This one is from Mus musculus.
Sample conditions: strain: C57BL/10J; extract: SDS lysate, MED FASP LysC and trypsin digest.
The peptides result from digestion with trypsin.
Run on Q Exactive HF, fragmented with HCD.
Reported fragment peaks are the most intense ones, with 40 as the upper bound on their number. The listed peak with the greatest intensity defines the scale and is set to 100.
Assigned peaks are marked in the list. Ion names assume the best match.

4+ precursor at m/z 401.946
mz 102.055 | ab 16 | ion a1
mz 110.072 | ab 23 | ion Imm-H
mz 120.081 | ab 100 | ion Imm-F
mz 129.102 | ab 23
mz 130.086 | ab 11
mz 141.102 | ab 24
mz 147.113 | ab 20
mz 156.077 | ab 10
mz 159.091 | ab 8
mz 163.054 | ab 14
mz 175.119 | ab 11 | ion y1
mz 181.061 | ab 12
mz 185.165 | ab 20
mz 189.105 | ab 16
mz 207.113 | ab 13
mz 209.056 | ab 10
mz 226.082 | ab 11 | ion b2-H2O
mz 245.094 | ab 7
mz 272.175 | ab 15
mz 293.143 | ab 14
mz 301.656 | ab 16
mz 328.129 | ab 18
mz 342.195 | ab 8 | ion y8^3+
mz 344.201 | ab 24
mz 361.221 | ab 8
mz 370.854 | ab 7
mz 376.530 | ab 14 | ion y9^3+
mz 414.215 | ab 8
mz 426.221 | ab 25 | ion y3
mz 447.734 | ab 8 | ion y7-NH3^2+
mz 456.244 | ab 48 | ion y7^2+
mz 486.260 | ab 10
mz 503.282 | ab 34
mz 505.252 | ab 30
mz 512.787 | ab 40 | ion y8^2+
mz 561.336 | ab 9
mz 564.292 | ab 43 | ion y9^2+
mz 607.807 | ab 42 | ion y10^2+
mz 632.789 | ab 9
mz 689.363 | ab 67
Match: ENFSCLTRLDHNR (0.99)
Mods: none
Molecular formula: C66H105N23O22S
Calculated monoisotopic mass: 1603.7525 Da
Matched intensity: 46%
Organism: Mus musculus
Order taken from the database: E1-F3, T7-D10, H11-N12